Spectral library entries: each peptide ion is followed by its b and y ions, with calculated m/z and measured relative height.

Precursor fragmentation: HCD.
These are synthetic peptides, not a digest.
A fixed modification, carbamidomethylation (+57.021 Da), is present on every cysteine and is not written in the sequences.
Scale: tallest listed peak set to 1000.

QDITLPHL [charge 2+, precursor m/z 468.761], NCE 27
132.102[20] <y(1)>
244.093[170] <b(2)>
269.161[280] <y(2)>
290.676[20] <y(5) 2+>
347.218[40] <y(6) 2+>
357.177[50] <b(3)>
366.214[1000] <y(3)>
403.214[90] <b(7) 2+>
458.225[10] <b(4)>
479.298[250] <y(4)>
580.345[500] <y(5)>
693.429[170] <y(6)>
808.456[80] <y(7)>

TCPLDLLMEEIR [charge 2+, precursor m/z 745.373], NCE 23
175.119[80] <y(1)>
262.086[810] <b(2)>
288.203[20] <y(2)>
359.138[10] <b(3)>
417.246[30] <y(3)>
472.222[50] <b(4)>
546.288[40] <y(4)>
587.249[50] <b(5)>
614.834[790] <y(10) 2+>
677.329[120] <y(5)>
694.849[70] <y(11) 2+>
700.333[50] <b(6)>
790.413[110] <y(6)>
813.417[20] <b(7)>
903.497[80] <y(7)>
944.458[20] <b(8)>
1018.524[100] <y(8)>
1131.608[30] <y(9)>
1228.661[1000] <y(10)>

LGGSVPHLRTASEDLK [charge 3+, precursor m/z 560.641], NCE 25
147.113[40] <y(1)>
171.113[120] <b(2)>
228.134[40] <b(3)>
260.197[240] <y(2)>
315.166[40] <b(4)>
414.235[60] <b(5)>
504.266[80] <y(4)>
633.844[620] <y(11) 2+>
683.378[120] <y(12) 2+>
710.863[310] <b(14) 2+>
726.894[90] <y(13) 2+>
755.405[450] <y(14) 2+>
767.405[10] <b(15) 2+>
783.915[1000] <y(15) 2+>

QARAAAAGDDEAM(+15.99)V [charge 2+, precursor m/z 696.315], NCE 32
118.086[10] <y(1)>
200.103[40] <b(2)>
265.122[1000] <y(2)>
320.680[20] <b(7) 2+>
336.159[230] <y(3)>
349.191[20] <b(8) 2+>
356.204[60] <b(3)>
406.704[60] <b(9) 2+>
427.241[50] <b(4)>
464.218[500] <b(10) 2+>
465.201[20] <y(4)>
498.278[160] <b(5)>
528.739[990] <b(11) 2+>
564.257[390] <b(12) 2+>
569.315[310] <b(6)>
596.767[50] <y(12) 2+>
637.775[70] <b(13) 2+>
640.353[340] <b(7)>
697.374[100] <b(8)>
752.277[20] <y(7)>
812.401[390] <b(9)>
823.314[30] <y(8)>
894.351[10] <y(9)>
927.428[580] <b(10)>
1056.470[670] <b(11)>
1127.508[700] <b(12)>
1274.543[30] <b(13)>

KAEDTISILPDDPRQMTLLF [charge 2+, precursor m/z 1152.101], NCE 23
329.182[20] <b(3)>
444.209[90] <b(4)>
545.257[20] <b(5)>
658.341[100] <b(6)>
745.373[40] <b(7)>
840.434[50] <b(15) 2+>
858.457[200] <b(8)>
905.954[20] <b(16) 2+>
956.478[40] <b(17) 2+>
971.541[420] <b(9)>
1005.555[1000] <y(8)>
1013.020[150] <b(18) 2+>
1069.562[350] <b(19) 2+>
1088.054[20] <y(19) 2+>
1120.582[60] <y(9)>
1183.620[70] <b(11)>
1298.647[430] <b(12)>
1332.662[160] <y(11)>
1445.746[30] <y(12)>

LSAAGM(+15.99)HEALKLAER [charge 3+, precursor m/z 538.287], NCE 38
175.119[540] <y(1)>
201.123[400] <b(2)>
244.645[10] <y(4) 2+>
272.160[80] <b(3)>
304.162[100] <y(2)>
308.692[40] <y(5) 2+>
365.235[10] <y(6) 2+>
375.199[400] <y(3)>
400.753[20] <y(7) 2+>
465.274[60] <y(8) 2+>
488.283[690] <y(4)>
533.804[900] <y(9) 2+>
563.290[10] <b(11) 2+>
607.322[130] <y(10) 2+>
616.378[540] <y(5)>
635.832[390] <y(11) 2+>
671.351[510] <y(12) 2+>
706.869[380] <y(13) 2+>
729.462[390] <y(6)>
750.385[510] <y(14) 2+>
800.499[1000] <y(7)>
884.393[50] <b(9)>
929.541[820] <y(8)>
1066.600[420] <y(9)>

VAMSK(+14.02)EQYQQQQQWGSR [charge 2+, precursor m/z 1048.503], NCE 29
175.119[130] <y(1)>
319.172[200] <y(3)>
505.252[140] <y(4)>
633.310[230] <y(5)>
660.339[570] <b(6)>
761.369[200] <y(6)>
788.397[430] <b(7)>
854.414[430] <y(13) 2+>
889.427[230] <y(7)>
897.930[560] <y(14) 2+>
951.460[420] <b(8)>
963.450[1000] <y(15) 2+>
998.968[170] <y(16) 2+>
1017.486[210] <y(8)>
1079.519[190] <b(9)>
1145.545[380] <y(9)>
1308.608[720] <y(10)>
1436.667[550] <y(11)>
1463.695[200] <b(12)>
1565.709[480] <y(12)>
1591.753[210] <b(13)>

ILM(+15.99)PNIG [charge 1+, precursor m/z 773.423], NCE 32
227.175[270] <b(2)>
303.166[80] <y(3)>
374.211[350] <b(3)>
400.219[1000] <y(4)>
547.254[140] <y(5)>
585.307[100] <b(5)>
698.391[60] <b(6)>

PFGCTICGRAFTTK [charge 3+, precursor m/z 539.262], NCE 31
147.113[200] <y(1)>
245.128[110] <b(2)>
248.160[60] <y(2)>
302.150[40] <b(3)>
349.208[40] <y(3)>
462.181[20] <b(4)>
527.279[20] <y(9) 2+>
577.803[90] <y(10) 2+>
634.289[30] <b(11) 2+>
657.818[120] <y(11) 2+>
676.312[10] <b(6)>
686.329[1000] <y(12) 2+>
759.863[880] <y(13) 2+>
780.436[40] <y(7)>
940.467[120] <y(8)>
1053.551[50] <y(9)>
1154.599[60] <y(10)>

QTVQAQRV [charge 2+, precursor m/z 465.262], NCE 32
118.086[30] <y(1)>
230.114[100] <b(2)>
274.187[140] <y(2)>
301.174[20] <y(5) 2+>
329.182[70] <b(3)>
350.709[10] <y(6) 2+>
402.246[250] <y(3)>
406.722[450] <b(7) 2+>
473.283[820] <y(4)>
601.342[1000] <y(5)>
700.410[730] <y(6)>
801.458[200] <y(7)>
812.437[10] <b(7)>

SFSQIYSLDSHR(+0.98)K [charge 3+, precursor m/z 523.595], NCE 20
147.113[10] <y(1)>
235.108[200] <b(2)>
322.140[20] <b(3)>
422.220[10] <y(7) 2+>
503.751[70] <y(8) 2+>
560.293[80] <y(9) 2+>
563.282[10] <b(5)>
624.323[60] <y(10) 2+>
643.316[10] <y(5)>
667.839[1000] <y(11) 2+>
741.373[30] <y(12) 2+>
843.432[20] <y(7)>
1006.495[20] <y(8)>

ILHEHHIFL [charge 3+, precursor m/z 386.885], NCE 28
132.102[420] <y(1)>
227.175[50] <b(2)>
279.170[200] <y(2)>
364.234[60] <b(3)>
384.201[1000] <b(6) 2+>
440.743[290] <b(7) 2+>
466.741[80] <y(7) 2+>
493.277[60] <b(4)>
514.277[50] <b(8) 2+>
523.283[100] <y(8) 2+>
630.336[310] <b(5)>
666.372[20] <y(5)>
767.395[570] <b(6)>
795.415[40] <y(6)>
880.479[50] <b(7)>

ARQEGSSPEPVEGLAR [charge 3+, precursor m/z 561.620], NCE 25
246.156[10] <y(2)>
358.670[30] <b(7) 2+>
371.216[1000] <y(7) 2+>
407.196[70] <b(8) 2+>
416.262[120] <y(4)>
471.717[140] <b(9) 2+>
484.264[320] <y(9) 2+>
485.247[10] <b(4)>
520.244[60] <b(10) 2+>
527.780[40] <y(10) 2+>
542.268[20] <b(5)>
545.304[210] <y(5)>
569.778[40] <b(11) 2+>
629.300[80] <b(6)>
634.299[20] <b(12) 2+>
644.373[70] <y(6)>
716.332[440] <b(7)>
741.425[650] <y(7)>
870.468[30] <y(8)>
942.428[330] <b(9)>
967.521[50] <y(9)>

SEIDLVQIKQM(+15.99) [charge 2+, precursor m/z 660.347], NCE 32
166.053[80] <y(1)>
217.082[1000] <b(2)>
294.112[180] <y(2)>
330.166[130] <b(3)>
422.207[780] <y(3)>
445.193[480] <b(4)>
535.291[430] <y(4)>
552.310[30] <y(9) 2+>
558.277[190] <b(5)>
657.345[60] <b(6)>
663.349[460] <y(5)>
762.418[470] <y(6)>
785.404[30] <b(7)>
875.502[150] <y(7)>
898.488[20] <b(8)>
990.529[270] <y(8)>
1103.613[70] <y(9)>
1154.642[30] <b(10)>